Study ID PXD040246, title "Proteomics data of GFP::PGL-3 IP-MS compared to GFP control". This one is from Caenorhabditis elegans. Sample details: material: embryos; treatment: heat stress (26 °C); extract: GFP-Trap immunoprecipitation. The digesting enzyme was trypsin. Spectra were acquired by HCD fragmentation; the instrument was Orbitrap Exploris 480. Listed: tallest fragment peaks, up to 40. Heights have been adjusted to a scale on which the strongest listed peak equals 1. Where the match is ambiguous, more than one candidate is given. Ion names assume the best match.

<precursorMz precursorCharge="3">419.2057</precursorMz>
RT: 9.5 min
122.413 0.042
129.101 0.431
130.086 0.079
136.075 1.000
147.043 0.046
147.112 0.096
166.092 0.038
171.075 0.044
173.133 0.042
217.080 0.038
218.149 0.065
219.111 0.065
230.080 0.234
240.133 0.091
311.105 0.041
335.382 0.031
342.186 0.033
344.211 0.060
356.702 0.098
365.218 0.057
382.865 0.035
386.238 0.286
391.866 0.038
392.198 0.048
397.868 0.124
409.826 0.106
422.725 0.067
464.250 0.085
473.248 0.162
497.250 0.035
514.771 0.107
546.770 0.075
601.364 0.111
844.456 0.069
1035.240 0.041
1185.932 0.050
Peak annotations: 147.112 (y1), 218.149 (y2), 386.238 (y4), 601.364 (y6), 365.218 (y7++), 844.456 (y8), 422.725 (y8++), 473.248 (y9++), 546.770 (y10++), 311.105 (b2), 129.101 (y1-H2O), 130.086 (y1-NH3), 356.702 (y7-NH3++), 464.250 (y9-H2O++), 514.771 (y10-CH4SO++), 397.868 (prec-CH4SO+++), 217.080 (internal TD), 240.133 (internal PAA), 136.075 (imm(Y))
Candidate: YM[Oxidation]TDQSKPAAK, probability 99%
Modifications: oxidation on M2
Formula: C53H86N14O19S
Precursor error: +3.0 ppm
Source protein: Probable protein disulfide-isomerase A4 (C14B9.2, P34329)
Organism: Caenorhabditis elegans
Measured neutral mass: 1254.595 Da
Residues whose order the peaks leave open: S6-K7, P8-A9